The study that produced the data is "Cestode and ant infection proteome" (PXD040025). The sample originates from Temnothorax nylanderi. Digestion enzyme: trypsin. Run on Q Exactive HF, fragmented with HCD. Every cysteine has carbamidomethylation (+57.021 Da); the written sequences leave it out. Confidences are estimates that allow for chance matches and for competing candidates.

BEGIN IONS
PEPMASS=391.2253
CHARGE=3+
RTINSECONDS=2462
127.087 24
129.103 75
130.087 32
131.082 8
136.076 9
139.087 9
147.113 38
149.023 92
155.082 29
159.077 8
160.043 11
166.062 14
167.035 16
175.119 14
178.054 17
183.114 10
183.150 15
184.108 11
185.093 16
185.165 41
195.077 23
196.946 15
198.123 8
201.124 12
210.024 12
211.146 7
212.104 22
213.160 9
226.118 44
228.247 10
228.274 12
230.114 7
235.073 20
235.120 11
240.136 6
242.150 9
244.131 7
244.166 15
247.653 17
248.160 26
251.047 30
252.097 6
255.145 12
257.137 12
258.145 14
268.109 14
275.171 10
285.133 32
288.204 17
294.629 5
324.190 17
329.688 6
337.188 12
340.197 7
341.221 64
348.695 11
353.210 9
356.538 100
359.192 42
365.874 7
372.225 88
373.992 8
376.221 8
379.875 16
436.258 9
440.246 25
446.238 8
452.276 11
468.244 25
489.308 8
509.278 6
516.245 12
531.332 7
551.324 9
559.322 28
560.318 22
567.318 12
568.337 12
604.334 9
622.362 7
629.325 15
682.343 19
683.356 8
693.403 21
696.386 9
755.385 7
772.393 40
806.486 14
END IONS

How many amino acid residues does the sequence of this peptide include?
Residues: 11.

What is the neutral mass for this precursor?
Evaluating 3 × (m/z − 1.00728) gives 1170.654 Da.

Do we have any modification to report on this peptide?
No.

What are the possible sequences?
- NPGPLALHPQK, 0.99

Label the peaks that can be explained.
129.103 = y1-18; 130.087 = y1-17; 147.113 = y1; 184.108 = a2; 195.077 = b2-17; 212.104 = b2; 252.097 = b3-17; 255.145 = y4(2+); 258.145 = y2-17; 275.171 = y2; 353.210 = y10(3+); 372.225 = y3; 436.258 = int. PGPLA; 440.246 = b9-18(2+); 452.276 = y8(2+); 509.278 = y4; 622.362 = y5; 693.403 = y6; 806.486 = y7